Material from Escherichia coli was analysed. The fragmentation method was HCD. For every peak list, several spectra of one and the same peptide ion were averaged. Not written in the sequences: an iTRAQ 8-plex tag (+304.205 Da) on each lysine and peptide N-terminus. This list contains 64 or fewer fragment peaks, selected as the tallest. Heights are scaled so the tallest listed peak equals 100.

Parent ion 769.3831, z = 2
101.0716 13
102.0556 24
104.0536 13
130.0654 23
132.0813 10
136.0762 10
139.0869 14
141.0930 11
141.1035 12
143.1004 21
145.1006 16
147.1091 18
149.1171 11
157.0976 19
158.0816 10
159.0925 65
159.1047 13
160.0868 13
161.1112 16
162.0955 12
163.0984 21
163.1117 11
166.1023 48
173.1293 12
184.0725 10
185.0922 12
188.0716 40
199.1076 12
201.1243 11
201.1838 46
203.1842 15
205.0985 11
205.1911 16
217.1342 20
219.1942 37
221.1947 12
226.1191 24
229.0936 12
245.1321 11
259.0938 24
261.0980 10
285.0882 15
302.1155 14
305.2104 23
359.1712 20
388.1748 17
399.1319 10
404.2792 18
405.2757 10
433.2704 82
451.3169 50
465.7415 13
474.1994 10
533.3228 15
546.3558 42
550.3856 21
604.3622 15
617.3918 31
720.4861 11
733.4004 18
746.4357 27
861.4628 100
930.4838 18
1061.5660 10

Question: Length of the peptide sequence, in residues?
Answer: It contains 10 residues.

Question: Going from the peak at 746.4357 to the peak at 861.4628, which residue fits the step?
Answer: It works out to 115.0271, which fits aspartate (D) (residue mass 115.0269).

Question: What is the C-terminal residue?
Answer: Tryptophan, W.

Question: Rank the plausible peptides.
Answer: QLAEDPFNNW - high

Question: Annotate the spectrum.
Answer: {"205.0985": "y1", "433.2704": "b1", "546.3558": "b2", "617.3918": "b3", "746.4357": "b4", "861.4628": "b5", "302.1155": "y2-NH3", "405.2757": "a1", "359.1712": "int. PFN", "474.1994": "int. DPFN", "101.0716": "Q immonium", "102.0556": "E immonium", "159.0925": "W immonium", "305.2104": "tag ion"}

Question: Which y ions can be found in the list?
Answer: y1.

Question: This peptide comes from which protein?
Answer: Small ribosomal subunit protein bS1 (rpsA, P0AG67), residues 435 to 444.

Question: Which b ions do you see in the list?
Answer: b1, b2, b3, b4 and b5.

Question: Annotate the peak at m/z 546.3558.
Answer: Ion: b2. m/z: 546.3558. Corresponds to the first 2 residues (QL), charge 1+.